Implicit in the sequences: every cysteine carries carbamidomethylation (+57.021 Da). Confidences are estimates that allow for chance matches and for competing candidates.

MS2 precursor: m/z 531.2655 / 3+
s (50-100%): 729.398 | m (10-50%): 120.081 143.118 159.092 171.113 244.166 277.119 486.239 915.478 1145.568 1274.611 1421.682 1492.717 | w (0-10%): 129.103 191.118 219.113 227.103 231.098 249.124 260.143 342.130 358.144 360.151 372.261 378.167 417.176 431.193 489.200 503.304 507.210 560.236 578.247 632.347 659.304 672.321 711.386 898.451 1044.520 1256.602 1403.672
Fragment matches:
- 120.081: F immonium
- 129.103: y1-H2O
- 143.118: a2
- 159.092: W immonium
- 171.113: b2
- 191.118: int(AF-CO)
- 219.113: int(AF)
- 227.103: int(PE)
- 231.098: int(ET)
- 244.166: y2
- 249.124: int(FE-CO)
- 260.143: int(MK)
- 277.119: int(FE)
- 358.144: int(PEM)
- 372.261: y3
- 378.167: int(FET)
- 417.176: int(TEW)
- 486.239: int(PEMK)
- 503.304: y4
- 507.210: int(FETE)
- 632.347: y5
- 659.304: b6-H2O
- 711.386: y6-H2O
- 729.398: y6
- 898.451: y7-NH3
- 915.478: y7
- 1044.520: y8
- 1145.568: y9
- 1256.602: y10-H2O
- 1274.611: y10
- 1403.672: y11-H2O
- 1421.682: y11
- 1492.717: y12
Leading candidate: VAFETEWPEMKPK
Estimated confidence: secure
Formula: C74H110N16O21S | Bonds covered: 11 of 12 | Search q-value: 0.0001 | Species: Trichoplusia ni

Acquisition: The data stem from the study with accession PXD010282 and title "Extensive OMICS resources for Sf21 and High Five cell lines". The study's record names Spodoptera frugiperda and Trichoplusia ni. Sample conditions: strain: High Five; material: cells; extract: tryptic peptides, high pH reversed-phase prefractionated; method: MaxQuant Andromeda peak list, HCD FTMS. The peptides come from proteins digested with trypsin. Fragment m/z values are singly charged equivalents where a charge could be assigned, and as recorded otherwise.